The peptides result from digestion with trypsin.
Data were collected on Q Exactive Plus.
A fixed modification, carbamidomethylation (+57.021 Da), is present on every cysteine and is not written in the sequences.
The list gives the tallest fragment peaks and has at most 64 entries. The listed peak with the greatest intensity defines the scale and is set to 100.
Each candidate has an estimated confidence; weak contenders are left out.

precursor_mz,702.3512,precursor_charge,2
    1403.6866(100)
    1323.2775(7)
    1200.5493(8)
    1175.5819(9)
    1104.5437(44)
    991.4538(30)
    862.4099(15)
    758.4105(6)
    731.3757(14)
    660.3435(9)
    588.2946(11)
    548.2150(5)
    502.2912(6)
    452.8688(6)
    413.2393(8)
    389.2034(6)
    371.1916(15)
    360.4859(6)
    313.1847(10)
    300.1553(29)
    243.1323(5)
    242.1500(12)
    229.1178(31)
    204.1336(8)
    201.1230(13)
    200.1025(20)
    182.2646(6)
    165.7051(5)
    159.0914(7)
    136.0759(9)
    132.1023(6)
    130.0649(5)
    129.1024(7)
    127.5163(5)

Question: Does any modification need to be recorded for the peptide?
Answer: None.

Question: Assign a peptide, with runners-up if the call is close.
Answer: {"DLALEMANRGEGK": 0.99}

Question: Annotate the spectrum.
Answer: y2 +GK = 204.13, y6 = 660.34, y7 +A = 731.38, y8 +M = 862.41, y9 +E = 991.45, y10 +L = 1104.54, y11 +A = 1175.58, y11(2+) = 588.29, b2 +DL = 229.12, b3 +A = 300.16, b4 +L = 413.24, b11 = 1200.55, y1-H2O = 129.10, a2 = 201.12, parent = 1403.69, internal LE = 243.13

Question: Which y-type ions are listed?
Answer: y2, y6, y7, y8, y9, y10 and y11.

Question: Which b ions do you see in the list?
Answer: b2, b3, b4 and b11.

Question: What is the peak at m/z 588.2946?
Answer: mz=588.2946; ion=y11(2+); description=the last 11 residues (ALEMANRGEGK), charge 2+